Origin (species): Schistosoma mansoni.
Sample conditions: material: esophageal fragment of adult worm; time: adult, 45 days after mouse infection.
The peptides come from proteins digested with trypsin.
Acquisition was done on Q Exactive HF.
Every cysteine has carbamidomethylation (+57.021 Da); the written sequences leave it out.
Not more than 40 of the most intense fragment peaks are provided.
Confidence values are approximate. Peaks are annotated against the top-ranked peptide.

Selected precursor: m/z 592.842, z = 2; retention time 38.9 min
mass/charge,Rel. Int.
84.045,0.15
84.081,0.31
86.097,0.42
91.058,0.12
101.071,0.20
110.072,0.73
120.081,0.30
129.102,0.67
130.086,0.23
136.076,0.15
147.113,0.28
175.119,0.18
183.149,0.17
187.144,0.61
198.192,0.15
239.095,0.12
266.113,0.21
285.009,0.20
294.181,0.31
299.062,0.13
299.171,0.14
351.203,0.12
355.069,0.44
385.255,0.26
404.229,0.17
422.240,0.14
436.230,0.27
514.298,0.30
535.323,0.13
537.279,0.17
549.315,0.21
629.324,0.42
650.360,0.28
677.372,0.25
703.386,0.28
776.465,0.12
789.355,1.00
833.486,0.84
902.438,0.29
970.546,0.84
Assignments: 147.113 [y1], 294.181 [y2], 422.240 [y3], 535.323 [y4], 776.465 [y6], 833.486 [y7], 970.546 [y8], 537.279 [b5], 650.360 [b6], 129.102 [y1-H2O], 130.086 [y1-NH3], 404.229 [y3-H2O], 187.144 [a2], 299.171 [int(GQI)], 436.230 [int(IHGQ)], 84.045 [Q-NH3 immonium], 84.081 [K-NH3 immonium], 86.097 [L/I immonium], 101.071 [Q immonium], 110.072 [H immonium], 120.081 [F immonium]
Best match: TIHGQIIQFK
ID confidence: 0.99
PTMs: none
Monoisotopic mass: 1183.6713 Da
Share of listed intensity explained: 59%
Bond coverage: 8 of 9
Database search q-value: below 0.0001
Measured neutral mass: 1183.669 Da
Stretches of unproven order: T1-I2
Likely also present: EGPLCDEPIR/2 at m/z 593.28, with 175.119 [y1], 385.255 [y3], 514.298 [y4], 629.324 [y5], 789.355 [y6], 902.438 [y7]